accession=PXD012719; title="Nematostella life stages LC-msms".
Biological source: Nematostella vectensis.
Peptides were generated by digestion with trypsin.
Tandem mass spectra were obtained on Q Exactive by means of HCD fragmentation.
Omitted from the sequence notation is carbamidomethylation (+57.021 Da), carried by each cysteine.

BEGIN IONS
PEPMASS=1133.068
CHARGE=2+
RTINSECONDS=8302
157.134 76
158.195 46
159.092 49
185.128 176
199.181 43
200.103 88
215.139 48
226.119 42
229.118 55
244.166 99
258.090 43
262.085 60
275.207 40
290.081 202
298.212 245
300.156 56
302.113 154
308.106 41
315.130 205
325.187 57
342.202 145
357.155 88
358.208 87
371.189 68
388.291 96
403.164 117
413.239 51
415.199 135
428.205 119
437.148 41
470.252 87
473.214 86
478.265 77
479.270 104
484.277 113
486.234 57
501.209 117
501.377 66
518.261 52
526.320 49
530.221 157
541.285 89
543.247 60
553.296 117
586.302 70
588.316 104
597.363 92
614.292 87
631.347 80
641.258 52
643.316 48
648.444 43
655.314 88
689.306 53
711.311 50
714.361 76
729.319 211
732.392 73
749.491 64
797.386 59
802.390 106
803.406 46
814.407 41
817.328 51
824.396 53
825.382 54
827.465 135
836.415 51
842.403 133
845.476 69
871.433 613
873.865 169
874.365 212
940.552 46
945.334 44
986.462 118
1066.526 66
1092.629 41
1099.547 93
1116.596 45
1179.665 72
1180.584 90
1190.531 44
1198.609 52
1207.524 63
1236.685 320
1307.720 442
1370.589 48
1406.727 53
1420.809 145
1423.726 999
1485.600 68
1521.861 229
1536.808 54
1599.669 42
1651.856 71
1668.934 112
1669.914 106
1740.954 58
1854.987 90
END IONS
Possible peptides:
  AQDWLDIPQVLDPADMVNPK - 99%
Elemental formula: C101H157N25O32S | Calculated mass: 2264.1147 Da | Explained intensity: 38% | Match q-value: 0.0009 | Organism: Nematostella vectensis
Interpreted peaks: 244.166 is y2 | 358.208 is y3 | 588.316 is y5 | 871.433 is y8 | 986.462 is y9 | 1099.547 is y10 | 1198.609 is y11 | 1423.726 is y13 | 1536.808 is y14 | 200.103 is b2 | 315.130 is b3 | 501.209 is b4 | 614.292 is b5 | 729.319 is b6 | 842.403 is b7 | 711.311 is b6-18 | 824.396 is b7-18 | 825.382 is b7-17 | 473.214 is a4 | 814.407 is a7 | 325.187 is int(PQV) | 342.202 is int(LDI) | 415.199 is int(DWL) | 530.221 is int(DWLD) | 553.296 is int(PQVLD) | 159.092 is imm W